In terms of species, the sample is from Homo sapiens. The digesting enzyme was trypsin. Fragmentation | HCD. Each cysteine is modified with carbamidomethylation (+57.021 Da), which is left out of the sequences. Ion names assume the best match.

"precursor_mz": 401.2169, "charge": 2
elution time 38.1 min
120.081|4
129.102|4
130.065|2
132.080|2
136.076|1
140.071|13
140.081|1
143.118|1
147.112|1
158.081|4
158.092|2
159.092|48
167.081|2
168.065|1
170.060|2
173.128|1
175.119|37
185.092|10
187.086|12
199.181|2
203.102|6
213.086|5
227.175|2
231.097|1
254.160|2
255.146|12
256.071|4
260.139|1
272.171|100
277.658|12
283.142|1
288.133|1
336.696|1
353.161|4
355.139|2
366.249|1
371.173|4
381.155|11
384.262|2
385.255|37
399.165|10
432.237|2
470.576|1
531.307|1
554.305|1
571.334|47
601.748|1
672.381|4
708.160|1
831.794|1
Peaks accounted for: y1-17 at 158.09, imm. W at 159.09, y1 at 175.12, a2 at 203.10, b2-18 at 213.09, b2 at 231.10, y2-18 at 254.16, y2-17 at 255.15, int TW-28 at 260.14, y2 at 272.17, y4-17^2 at 277.66, int TW at 288.13, y5^2 at 336.70, y3 at 385.26, b3-18 at 399.17, y4-17 at 554.31, y4 at 571.33, y5 at 672.38
Best candidate: ETWLPR
How sure: 99%
Alternative assignments: none
Modifications: none
Elemental formula: C37H56N10O10
Theoretical neutral mass: 800.4181 Da
Explained intensity: 76%
Species: Homo sapiens
Order not shown by the fragments: none